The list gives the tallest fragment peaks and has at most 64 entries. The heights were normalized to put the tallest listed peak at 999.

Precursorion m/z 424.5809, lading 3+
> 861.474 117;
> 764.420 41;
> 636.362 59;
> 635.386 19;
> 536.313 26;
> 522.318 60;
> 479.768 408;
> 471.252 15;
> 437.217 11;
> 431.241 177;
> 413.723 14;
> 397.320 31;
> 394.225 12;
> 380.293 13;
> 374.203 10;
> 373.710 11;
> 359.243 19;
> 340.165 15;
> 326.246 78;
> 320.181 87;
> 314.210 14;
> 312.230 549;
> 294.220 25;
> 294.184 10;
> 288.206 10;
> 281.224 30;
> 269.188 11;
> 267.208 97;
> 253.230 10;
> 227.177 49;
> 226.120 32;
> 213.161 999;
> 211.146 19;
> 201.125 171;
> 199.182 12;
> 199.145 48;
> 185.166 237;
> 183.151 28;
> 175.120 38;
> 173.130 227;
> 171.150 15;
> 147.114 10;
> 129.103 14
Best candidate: SLLPPQNPHLR
Estimated confidence: 0.99
Mods: none
Monoisotopic mass: 1270.7146 Da
Precursor mass error: +4.9 ppm
Intensity explained: 38%
Bond coverage: 8 of 10
Protein match: Protocadherin beta-5 (PCDHB5, Q9Y5E4)
Residues: 488-498
Organism: Homo sapiens
Observed mass: 1270.721 Da
Fragment assignments: 175.120 = y(1), 288.206 = y(2), 522.318 = y(4), 636.362 = y(5), 764.420 = y(6), 861.474 = y(7), 431.241 = y(7)++, 479.768 = y(8)++, 320.181 = y(8)+++, 536.313 = y(9)++, 201.125 = b(2), 314.210 = b(3), 374.203 = y(6)-NH3++, 471.252 = y(8)-NH3++, 173.130 = a(2), 340.165 = internal PQN, 437.217 = internal PPQN

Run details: The sample is from Homo sapiens. Note that fragmentation was by HCD.